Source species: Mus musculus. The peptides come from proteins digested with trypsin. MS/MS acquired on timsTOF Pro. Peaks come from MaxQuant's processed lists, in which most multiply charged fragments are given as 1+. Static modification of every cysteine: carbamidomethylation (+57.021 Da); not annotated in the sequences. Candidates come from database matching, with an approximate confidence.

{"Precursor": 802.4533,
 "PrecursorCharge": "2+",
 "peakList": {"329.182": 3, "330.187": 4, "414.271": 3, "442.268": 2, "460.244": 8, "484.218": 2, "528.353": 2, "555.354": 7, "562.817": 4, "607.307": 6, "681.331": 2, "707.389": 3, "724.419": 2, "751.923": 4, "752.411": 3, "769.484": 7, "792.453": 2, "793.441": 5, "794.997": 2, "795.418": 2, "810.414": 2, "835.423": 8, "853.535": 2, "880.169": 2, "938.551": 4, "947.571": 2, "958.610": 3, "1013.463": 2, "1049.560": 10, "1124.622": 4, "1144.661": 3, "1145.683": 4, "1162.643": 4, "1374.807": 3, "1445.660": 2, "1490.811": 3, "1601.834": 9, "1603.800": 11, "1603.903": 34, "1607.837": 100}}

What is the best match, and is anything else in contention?
1. LTNLIK(+86.04)EVFPDTK | 90%

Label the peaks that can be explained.
mz,ion
329.182,b3
414.271,a4
442.268,b4
460.244,y4
555.354,b5
607.307,y5
769.484,b6
793.441,prec-H2O++
835.423,y7
1049.560,y8
1144.661,b9
1162.643,y9
1490.811,y12
1603.903,prec

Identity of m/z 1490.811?
The signal at m/z 1490.811 corresponds to y12, namely the last 12 residues (TNLIKEVFPDTK), charge 1+.